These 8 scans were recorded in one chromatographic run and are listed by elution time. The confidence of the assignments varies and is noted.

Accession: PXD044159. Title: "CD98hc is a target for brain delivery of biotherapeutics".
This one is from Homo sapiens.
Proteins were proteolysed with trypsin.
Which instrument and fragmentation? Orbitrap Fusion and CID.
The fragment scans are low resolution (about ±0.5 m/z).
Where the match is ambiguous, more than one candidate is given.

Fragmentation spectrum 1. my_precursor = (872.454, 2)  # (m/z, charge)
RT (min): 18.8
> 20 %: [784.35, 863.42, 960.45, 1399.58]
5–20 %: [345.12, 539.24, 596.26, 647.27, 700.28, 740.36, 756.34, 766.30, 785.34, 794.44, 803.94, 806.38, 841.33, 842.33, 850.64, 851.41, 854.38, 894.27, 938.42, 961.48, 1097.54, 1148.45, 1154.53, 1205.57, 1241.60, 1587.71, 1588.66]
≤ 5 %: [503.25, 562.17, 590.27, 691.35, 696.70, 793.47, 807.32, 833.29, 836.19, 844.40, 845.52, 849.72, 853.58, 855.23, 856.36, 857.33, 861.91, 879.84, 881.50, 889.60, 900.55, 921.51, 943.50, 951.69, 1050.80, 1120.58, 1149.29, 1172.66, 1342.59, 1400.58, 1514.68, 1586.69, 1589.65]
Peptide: (+229.16)-DGTSGHPGPIGPP(+15.99)GPR (prob. 70%)
Peaks accounted for: y5 = 539.24; y6 +G = 596.26; y8 +PI = 806.38; y10 +PG = 960.45; y11 +H = 1097.54; y12 +G = 1154.53; y13 +S = 1241.60; y14 +T = 1342.59; y15 +G = 1399.58; y15^2 = 700.28; b1 +(+229.16)-D = 345.12; b3 +GT = 503.25; b4 +S = 590.27; b5 +G = 647.27; b6 +H = 784.35; b7 +P = 881.50; b8 +G = 938.42; b10 +PI = 1148.45; b11 +G = 1205.57; y10-17 = 943.50; b6-18 = 766.30; a4 = 562.17; a6 = 756.34; a10 = 1120.58; b6 iso1 = 785.34; y8 iso1 = 807.32; y10 iso1 = 961.48; b10 iso1 = 1149.29; y15 iso1 = 1400.58

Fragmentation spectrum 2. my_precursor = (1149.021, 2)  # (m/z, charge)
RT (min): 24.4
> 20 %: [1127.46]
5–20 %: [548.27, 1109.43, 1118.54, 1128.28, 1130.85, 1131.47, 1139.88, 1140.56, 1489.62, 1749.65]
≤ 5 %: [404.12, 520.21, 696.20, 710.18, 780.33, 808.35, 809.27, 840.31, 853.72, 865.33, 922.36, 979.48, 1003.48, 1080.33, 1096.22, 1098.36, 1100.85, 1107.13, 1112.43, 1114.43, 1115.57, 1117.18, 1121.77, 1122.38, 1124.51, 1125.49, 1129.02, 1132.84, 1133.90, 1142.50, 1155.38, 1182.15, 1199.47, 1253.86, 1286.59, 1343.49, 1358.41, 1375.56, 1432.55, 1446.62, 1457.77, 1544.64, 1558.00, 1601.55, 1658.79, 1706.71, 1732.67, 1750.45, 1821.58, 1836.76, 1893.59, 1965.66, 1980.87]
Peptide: (+229.16)-SSGSPYGGGYGSGGGSGGYGSR(+0.98)R (prob. 80%); else (+229.16)-SSGSPYGGGYGSGGGSGGYGSRR(+0.98) (prob. 10%)
Peaks accounted for for the first candidate: y8 = 840.31; y13 = 1155.38; y17 = 1489.62; y19 +PY = 1749.65; y22 +SGS = 1980.87; b4 = 548.27; b6 +PY = 808.35; b7 +G = 865.33; b8 +G = 922.36; b9 +G = 979.48; b10 +Y = 1142.50; b11 +G = 1199.47; b12 +S = 1286.59; b13 +G = 1343.49; b15 +GG = 1457.77; b16 +S = 1544.64; y19-17 = 1732.67; b10-18 = 1124.51; b10-17 = 1125.49; a4 = 520.21; a10 = 1114.43; precursor-18^2 = 1139.88; b6 iso1 = 809.27

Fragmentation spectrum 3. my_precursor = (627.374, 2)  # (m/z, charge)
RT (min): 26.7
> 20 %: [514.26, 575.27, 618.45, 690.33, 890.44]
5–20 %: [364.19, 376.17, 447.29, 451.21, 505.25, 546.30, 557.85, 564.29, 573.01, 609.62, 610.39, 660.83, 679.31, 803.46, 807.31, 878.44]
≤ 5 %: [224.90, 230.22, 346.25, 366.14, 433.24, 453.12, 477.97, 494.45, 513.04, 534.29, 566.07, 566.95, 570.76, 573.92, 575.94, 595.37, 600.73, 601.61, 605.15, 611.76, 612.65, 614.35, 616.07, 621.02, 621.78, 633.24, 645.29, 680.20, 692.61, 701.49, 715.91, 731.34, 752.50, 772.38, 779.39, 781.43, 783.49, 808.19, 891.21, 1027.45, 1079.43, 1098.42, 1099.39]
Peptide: LLHSLDQAK(+229.16) (prob. 99%)
Matched intensity: 74%
Peaks accounted for: y1 +K(+229.16) = 376.17; y2 +A = 447.29; y3 +Q = 575.27; y4 +D = 690.33; y5 +L = 803.46; y6 +S = 890.44; y7^2 +H = 514.26; y8^2 +L = 570.76; b3 +LLH = 364.19; b4 +S = 451.21; b5 +L = 564.29; b6 +D = 679.31; b7 +Q = 807.31; b8 +A = 878.44; y7-18^2 = 505.25; b3-18 = 346.25; b4-18 = 433.24; b5-18 = 546.30; a7 = 779.39; precursor-18^2 = 618.45; b6 iso1 = 680.20; b7 iso1 = 808.19

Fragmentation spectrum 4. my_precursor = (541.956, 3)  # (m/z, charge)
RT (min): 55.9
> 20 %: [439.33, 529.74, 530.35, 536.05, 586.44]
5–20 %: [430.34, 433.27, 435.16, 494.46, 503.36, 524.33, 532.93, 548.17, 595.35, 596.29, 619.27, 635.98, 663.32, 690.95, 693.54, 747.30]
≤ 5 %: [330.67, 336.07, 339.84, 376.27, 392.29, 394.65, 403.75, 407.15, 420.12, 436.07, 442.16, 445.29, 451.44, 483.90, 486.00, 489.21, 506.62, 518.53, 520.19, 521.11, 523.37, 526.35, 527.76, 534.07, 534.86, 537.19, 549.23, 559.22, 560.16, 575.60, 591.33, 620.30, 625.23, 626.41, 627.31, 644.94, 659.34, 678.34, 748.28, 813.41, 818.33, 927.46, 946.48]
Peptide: GYDVIAQAQSGTGK(+229.16) (prob. 99%)
Matched intensity: 69%
Peaks accounted for: y1 +K(+229.16) = 376.27; y2 +G = 433.27; y4 +GT = 591.33; y5 +S = 678.34; y7^2 +AQ = 439.33; y8^2 +Q = 503.36; y10^2 +IA = 595.35; y11^2 +V = 644.94; b3 +GYD = 336.07; b4 +V = 435.16; b5 +I = 548.17; b6 +A = 619.27; b7 +Q = 747.30; b8 +A = 818.33; b9 +Q = 946.48; b12^2 +SGT = 596.29; y7-18^2 = 430.34; y8-18^2 = 494.46; y9-18^2 = 529.74; y10-18^2 = 586.44; y12-18^2 = 693.54; precursor-18^3 = 536.05; b4 iso1 = 436.07; b5 iso1 = 549.23; b6 iso1 = 620.30; b7 iso1 = 748.28

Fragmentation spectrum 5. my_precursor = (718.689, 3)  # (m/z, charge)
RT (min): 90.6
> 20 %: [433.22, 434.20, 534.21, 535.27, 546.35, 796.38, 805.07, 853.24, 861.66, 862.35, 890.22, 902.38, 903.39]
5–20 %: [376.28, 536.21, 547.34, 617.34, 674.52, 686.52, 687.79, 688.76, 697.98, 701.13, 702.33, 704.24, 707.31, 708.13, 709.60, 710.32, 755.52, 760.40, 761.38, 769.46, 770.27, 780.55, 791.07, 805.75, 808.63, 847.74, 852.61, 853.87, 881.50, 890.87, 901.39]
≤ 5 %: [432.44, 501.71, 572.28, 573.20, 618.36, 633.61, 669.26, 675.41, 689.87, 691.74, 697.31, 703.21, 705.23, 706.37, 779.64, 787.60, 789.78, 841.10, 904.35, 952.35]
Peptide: DHADVSNQLYAC(+57.02)YAIGK(+229.16) (prob. 99%)
Matched intensity: 46%
Peaks accounted for: y1 +K(+229.16) = 376.28; y2 +G = 433.22; y3 +I = 546.35; y4 +A = 617.34; y5 +Y = 780.55; b10^2 = 572.28; b12^2 +AC(+57.02) = 687.79; b13^2 +Y = 769.46; b14^2 +A = 805.07; b15^2 +I = 861.66; b16^2 +G = 890.22; y3 iso1 = 547.34; y4 iso1 = 618.36

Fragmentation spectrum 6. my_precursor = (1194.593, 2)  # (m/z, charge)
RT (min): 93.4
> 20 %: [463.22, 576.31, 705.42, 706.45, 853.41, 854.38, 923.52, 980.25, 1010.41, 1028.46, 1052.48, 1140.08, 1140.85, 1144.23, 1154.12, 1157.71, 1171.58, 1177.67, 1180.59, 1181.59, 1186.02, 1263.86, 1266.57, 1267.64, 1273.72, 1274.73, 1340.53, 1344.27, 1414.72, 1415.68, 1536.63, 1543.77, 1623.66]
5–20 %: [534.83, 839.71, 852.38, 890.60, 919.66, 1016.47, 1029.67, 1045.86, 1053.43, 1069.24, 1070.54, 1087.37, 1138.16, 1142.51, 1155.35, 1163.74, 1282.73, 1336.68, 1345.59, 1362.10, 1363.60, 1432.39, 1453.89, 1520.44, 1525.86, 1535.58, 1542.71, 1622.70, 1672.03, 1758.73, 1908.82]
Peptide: QTTVSNSQQAYQEAFEISK(+229.16) (prob. 99%)
Matched intensity: 27%
Peaks accounted for: y2 +SK(+229.16) = 463.22; y3 +I = 576.31; y4 +E = 705.42; y5 +F = 852.38; y6 +A = 923.52; y7 +E = 1052.48; y8 +Q = 1180.59; y10 +AY = 1414.72; y11 +Q = 1542.71; b12 = 1336.68; b14 +EA = 1536.63; b10-17 = 1028.46; b17-17 = 1908.82; y7 iso1 = 1053.43; y8 iso1 = 1181.59; y10 iso1 = 1415.68

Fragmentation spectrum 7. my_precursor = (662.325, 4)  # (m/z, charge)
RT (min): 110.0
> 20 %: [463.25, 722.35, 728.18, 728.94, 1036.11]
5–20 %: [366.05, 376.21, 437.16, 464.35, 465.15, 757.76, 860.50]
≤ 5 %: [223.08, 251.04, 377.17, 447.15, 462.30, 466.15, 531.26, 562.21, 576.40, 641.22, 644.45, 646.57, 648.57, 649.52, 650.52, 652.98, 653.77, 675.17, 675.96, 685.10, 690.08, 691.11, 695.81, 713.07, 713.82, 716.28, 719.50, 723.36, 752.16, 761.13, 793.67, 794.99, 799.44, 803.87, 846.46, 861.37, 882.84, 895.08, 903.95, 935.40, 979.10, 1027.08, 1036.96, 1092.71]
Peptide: SYDVPPPPMEPDHPFYSNISK(+229.16) (prob. 90%)
Matched intensity: 65%
Peaks accounted for: y1 +K(+229.16) = 376.21; y2 +S = 463.25; y16^3 = 695.81; y17^3 +P = 728.18; y18^3 +V = 761.13; y19^3 +D = 799.44; b3 +SYD = 366.05; b4 +V = 465.15; b18^2 = 1036.11; b19^2 +I = 1092.71; b18-18^2 = 1027.08; a4 = 437.16; y1 iso1 = 377.17; y2 iso1 = 464.35; b4 iso1 = 466.15

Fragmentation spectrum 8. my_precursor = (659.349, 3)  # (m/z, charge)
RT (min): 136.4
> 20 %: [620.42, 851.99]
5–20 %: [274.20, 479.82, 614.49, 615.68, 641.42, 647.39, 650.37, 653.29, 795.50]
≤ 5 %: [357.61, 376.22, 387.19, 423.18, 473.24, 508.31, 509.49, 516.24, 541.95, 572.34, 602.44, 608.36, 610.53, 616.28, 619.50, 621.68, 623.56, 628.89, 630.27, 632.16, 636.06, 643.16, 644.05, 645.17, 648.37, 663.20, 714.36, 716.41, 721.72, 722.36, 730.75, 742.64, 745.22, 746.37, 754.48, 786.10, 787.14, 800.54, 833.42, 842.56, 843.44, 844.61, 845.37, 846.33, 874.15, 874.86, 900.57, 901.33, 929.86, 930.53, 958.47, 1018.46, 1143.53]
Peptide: (+229.16)-GEVQAMLGQSTEELRV (prob. 90%)
Matched intensity: 52%
Peaks accounted for: y2 +RV = 274.20; y4 +EL = 516.24; y6 +TE = 746.37; y7 +S = 833.42; y9 +GQ = 1018.46; b5 = 714.36; b7 +ML = 958.47; b7^2 = 479.82; b8^2 +G = 508.31; b9 +Q = 1143.53; b9^2 = 572.34; b13^2 = 795.50; b14^2 +L = 851.99; b15^2 +R = 929.86; b15^3 = 620.42